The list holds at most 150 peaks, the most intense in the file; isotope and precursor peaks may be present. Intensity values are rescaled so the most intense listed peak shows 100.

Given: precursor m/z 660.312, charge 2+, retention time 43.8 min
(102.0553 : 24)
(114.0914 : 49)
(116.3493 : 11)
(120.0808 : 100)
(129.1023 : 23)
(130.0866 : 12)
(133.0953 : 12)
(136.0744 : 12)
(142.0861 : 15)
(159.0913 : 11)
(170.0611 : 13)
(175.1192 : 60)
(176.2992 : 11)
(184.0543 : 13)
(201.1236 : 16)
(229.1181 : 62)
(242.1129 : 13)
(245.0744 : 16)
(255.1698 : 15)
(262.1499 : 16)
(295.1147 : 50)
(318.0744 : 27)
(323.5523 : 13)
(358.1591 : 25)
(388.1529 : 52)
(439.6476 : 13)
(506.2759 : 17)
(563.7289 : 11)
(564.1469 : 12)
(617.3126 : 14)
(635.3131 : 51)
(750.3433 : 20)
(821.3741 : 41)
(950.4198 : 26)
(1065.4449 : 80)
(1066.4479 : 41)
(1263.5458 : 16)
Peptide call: [Acetyl]-VLDEADEMLSR 99%
Modifications: acetylation on the N-terminus
Explained intensity: 58%
Cleavages seen: 9 of 10
Residues whose order the peaks leave open: M8-L9
Assignments: y1 +R 175.1192 | y2 +S 262.1499 | y4 +ML 506.2759 | y5 +E 635.3131 | y6 +D 750.3433 | y7 +A 821.3741 | y8 +E 950.4198 | y9 +D 1065.4449 | b1 +[Acetyl]-V 142.0861 | b2 +L 255.1698 | y5-H2O 617.3126 | a1 114.0914 | internal LS 201.1236 | internal LD 229.1181 | internal DE 245.0744 | internal LDE 358.1591 | imm. E 102.0553 | y9 13C 1066.4479

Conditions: Source organism: Homo sapiens. Sample conditions: run type: fraction series; material: post-mortem brain tissue; clinical group: dementia; fraction: ERLIC fraction 17. The peptide ions were fragmented by HCD.